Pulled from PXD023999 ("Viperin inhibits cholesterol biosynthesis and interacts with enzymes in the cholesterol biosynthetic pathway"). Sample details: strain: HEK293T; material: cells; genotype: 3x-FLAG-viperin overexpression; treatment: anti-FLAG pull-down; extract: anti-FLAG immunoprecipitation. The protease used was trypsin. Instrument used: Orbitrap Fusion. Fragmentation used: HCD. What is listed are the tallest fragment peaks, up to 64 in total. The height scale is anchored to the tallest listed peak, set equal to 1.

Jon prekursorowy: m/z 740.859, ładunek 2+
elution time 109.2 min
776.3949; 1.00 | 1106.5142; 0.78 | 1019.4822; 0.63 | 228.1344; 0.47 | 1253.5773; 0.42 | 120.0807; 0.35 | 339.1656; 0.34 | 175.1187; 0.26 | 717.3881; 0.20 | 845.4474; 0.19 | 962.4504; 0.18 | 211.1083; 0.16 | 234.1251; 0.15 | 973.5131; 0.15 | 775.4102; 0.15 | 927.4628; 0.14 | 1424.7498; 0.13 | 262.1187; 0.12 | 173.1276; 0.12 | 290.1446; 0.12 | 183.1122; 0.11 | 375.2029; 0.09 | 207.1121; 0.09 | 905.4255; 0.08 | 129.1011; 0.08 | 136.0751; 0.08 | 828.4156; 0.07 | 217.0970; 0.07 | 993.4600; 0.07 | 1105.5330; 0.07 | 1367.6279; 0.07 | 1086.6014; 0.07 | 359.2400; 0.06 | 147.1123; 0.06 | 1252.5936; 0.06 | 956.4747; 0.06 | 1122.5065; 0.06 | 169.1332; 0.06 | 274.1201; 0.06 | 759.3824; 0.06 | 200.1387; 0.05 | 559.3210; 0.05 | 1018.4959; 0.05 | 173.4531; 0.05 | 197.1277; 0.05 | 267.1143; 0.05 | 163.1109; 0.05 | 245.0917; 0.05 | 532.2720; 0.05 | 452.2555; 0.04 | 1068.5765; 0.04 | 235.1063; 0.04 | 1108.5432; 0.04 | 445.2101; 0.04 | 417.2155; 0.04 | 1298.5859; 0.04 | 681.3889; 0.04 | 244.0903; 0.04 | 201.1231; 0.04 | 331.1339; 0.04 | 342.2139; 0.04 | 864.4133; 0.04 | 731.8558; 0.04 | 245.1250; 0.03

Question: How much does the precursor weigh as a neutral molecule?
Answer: That works out to 1479.703 Da: (m/z − 1.00728) × 2.

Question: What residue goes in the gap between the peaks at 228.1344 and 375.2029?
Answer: Delta = 147.0685; match: phenylalanine (F) (residue mass 147.0684).

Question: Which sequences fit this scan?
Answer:
* INFSGGEPFLQ[Deamidated]DR (confidence 0.98)

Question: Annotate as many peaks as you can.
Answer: [(120.0807, "immonium F"), (175.1187, "y1"), (200.1387, "a2"), (207.1121, "internal-FS-28"), (211.1083, "b2-17"), (217.0970, "internal-FS-18"), (228.1344, "b2"), (234.1251, "internal-NF-28"), (235.1063, "internal-FS"), (244.0903, "internal-GGE"), (262.1187, "internal-NF"), (290.1446, "y2"), (375.2029, "b3"), (445.2101, "b4-17"), (532.2720, "y4"), (731.8558, "prec-18^2"), (776.3949, "y6"), (905.4255, "y7"), (962.4504, "y8"), (1019.4822, "y9"), (1106.5142, "y10"), (1253.5773, "y11"), (1367.6279, "y12")]

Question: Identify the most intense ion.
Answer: The annotation at m/z 776.3949 is y6, which stands for the last 6 residues (PFLQDR), charge 1+.

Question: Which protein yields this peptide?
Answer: S-adenosylmethionine-dependent nucleotide dehydratase RSAD2 (RSAD2, Q8WXG1), residues 120 to 132.